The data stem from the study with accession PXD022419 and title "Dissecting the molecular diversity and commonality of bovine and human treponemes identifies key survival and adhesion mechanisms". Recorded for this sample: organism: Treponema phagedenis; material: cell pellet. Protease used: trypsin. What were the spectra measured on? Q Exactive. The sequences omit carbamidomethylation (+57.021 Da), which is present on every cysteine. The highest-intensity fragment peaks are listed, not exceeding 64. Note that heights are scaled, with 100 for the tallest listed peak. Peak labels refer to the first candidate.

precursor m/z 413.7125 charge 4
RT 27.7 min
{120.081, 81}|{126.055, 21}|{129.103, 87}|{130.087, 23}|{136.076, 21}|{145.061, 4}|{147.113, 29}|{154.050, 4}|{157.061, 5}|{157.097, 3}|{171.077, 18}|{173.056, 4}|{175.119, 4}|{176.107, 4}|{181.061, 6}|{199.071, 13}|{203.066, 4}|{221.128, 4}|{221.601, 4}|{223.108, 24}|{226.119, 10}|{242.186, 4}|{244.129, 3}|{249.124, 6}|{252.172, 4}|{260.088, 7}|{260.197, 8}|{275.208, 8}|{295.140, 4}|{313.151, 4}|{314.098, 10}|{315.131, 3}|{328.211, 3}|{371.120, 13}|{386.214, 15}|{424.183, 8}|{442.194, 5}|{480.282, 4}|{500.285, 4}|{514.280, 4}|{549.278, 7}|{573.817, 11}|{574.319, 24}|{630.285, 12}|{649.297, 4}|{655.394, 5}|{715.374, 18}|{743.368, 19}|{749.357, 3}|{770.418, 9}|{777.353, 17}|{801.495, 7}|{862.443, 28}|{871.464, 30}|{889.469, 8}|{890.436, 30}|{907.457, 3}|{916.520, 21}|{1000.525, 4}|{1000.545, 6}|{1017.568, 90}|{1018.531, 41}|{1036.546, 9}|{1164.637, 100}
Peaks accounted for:
mz,ion
147.113,y1 +K
275.208,y2 +K
801.495,y6
916.520,y7 +D
1017.568,y8 +T
1164.637,y9 +F
129.103,y1-18
130.087,y1-17
1000.545,y8-17
500.285,y8-18^2
573.817,y9-18^2
199.071,b2-18
314.098,b3-18
371.120,b4-18
145.061,internal DG-28
157.097,internal GV
173.056,internal DG
203.066,internal SD
221.128,internal FT-28
242.186,internal LK
249.124,internal FT
260.088,internal SDG
120.081,immonium F
Best match: ESDGVFTDREQLKK
Probability correct: 90%
Theoretical neutral mass: 1650.8213 Da; Error: -0.3 ppm; Intensity explained: 54%; Bonds covered: 6 of 13; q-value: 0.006; From protein: RNA-binding transcriptional accessory protein (FUT82_00330, A0A0B7GXM5); Observed mass: 1650.821 Da